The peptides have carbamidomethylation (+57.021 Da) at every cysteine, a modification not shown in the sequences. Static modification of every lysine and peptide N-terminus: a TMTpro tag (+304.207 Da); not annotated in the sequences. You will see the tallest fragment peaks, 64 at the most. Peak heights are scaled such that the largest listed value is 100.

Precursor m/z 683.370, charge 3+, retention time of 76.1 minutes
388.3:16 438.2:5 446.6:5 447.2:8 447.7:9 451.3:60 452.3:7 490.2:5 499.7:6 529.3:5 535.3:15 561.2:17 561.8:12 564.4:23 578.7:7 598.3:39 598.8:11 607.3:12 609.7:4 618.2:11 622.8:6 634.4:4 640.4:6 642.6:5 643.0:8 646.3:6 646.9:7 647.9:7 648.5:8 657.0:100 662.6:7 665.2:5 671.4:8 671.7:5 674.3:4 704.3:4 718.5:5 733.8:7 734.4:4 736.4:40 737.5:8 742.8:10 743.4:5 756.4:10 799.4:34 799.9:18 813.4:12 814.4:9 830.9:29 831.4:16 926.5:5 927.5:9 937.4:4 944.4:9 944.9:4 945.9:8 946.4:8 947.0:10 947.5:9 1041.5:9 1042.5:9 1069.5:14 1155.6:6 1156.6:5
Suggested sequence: YGTWDAASGVGDLK (prob. 90%)
Modifications: only the fixed ones | Molecular formula: C80[13C]14H144N18[15N]4O28 | Protein: D-alanyl-D-alanine carboxypeptidase (KY5_2768c, A0A291Q8D9) | Precursor neutral mass: 2047.088 Da | Stretches of unproven order: Y1-D5, G11-D12
Ions assigned:
388.3 16 none
438.2 5 none
446.6 5 none
447.2 8 none
447.7 9 none
451.3 60 y1
452.3 7 y1 13C
490.2 5 y7++
499.7 6 none
529.3 5 none
535.3 15 b7++
561.2 17 y9++
561.8 12 none
564.4 23 y2
578.7 7 b8++
598.3 39 a3
598.8 11 none
607.3 12 b9++
609.7 4 none
618.2 11 none
622.8 6 none
634.4 4 none
640.4 6 none
642.6 5 none
643.0 8 none
646.3 6 none
646.9 7 none
647.9 7 none
648.5 8 none
657.0 100 b10++
662.6 7 none
665.2 5 none
671.4 8 none
671.7 5 none
674.3 4 none
704.3 4 none
718.5 5 y4-H2O
733.8 7 none
734.4 4 none
736.4 40 y4
737.5 8 y4 13C
742.8 10 b12++
743.4 5 none
756.4 10 none
799.4 34 b13++
799.9 18 none
813.4 12 none
814.4 9 none
830.9 29 none
831.4 16 none
926.5 5 none
927.5 9 b5
937.4 4 none
944.4 9 none
944.9 4 none
945.9 8 none
946.4 8 none
947.0 10 none
947.5 9 none
1041.5 9 none
1042.5 9 none
1069.5 14 b7
1155.6 6 none
1156.6 5 none

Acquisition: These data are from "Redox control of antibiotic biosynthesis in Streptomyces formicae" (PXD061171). Sample: Streptomyces formicae. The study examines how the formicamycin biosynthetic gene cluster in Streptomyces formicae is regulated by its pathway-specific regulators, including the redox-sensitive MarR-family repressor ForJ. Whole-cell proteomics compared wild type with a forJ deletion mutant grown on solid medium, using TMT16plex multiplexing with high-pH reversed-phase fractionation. Experimental condition: material: whole-cell biomass; medium: SFM agar; time: 5 days growth. Peptides were generated by digestion with trypsin. Instrument: Orbitrap Eclipse; fragmentation: CID. The fragment scans are low resolution (about ±0.5 m/z).